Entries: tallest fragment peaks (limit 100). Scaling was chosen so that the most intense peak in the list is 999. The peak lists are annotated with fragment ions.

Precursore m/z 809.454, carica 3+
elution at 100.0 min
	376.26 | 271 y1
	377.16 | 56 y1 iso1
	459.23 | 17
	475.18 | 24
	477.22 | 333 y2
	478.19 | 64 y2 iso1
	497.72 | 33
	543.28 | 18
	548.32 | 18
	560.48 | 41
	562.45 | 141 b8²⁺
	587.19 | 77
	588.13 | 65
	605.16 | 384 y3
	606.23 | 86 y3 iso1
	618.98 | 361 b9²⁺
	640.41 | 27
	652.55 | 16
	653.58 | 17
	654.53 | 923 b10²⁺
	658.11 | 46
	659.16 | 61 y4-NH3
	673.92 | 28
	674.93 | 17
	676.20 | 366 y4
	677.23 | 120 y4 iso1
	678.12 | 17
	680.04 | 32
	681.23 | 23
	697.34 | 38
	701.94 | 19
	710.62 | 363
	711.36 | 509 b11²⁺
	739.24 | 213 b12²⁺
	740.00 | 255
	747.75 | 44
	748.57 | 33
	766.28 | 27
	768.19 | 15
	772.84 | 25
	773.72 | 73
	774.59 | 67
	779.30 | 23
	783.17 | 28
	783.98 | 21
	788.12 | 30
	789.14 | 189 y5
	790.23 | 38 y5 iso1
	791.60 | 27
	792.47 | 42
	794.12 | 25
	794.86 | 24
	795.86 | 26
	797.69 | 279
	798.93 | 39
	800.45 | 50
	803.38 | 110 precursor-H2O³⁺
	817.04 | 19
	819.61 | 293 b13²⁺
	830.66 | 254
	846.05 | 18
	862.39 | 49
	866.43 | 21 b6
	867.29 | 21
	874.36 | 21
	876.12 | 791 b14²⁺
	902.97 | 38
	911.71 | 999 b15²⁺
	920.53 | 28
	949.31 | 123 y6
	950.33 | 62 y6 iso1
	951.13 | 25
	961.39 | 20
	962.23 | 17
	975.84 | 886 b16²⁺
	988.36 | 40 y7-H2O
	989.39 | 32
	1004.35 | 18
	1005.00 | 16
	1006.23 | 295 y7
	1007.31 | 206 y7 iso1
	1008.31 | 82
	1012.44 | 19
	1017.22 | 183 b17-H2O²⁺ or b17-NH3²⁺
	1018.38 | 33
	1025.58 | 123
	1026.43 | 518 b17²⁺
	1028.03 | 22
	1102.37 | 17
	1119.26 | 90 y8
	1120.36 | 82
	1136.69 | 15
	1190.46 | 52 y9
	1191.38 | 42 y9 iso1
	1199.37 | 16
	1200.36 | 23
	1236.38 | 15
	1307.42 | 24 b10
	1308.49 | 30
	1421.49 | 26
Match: (tmt)-LTVHEGQELALGC(cam)LAQTK(tmt)
Conf.: 99%
Mods: a TMT 6/10/11-plex tag on the N-terminus, carbamidomethylation on C13 and a TMT 6/10/11-plex tag on K18
Theoretical neutral mass: 2425.3405 Da
Intensity explained: 74%
Bonds covered: 11 of 17
Order not shown by the fragments: L1-G6, Q7-E8

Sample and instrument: The sample was taken from Mus musculus. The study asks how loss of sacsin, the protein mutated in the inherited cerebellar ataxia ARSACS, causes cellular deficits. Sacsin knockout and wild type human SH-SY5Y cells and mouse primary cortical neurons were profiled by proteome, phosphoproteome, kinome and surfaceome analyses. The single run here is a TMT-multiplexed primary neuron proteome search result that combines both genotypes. Digest: trypsin. Ions fragmented via CID. Fragments were measured at unit resolution, so match them within 0.5 m/z.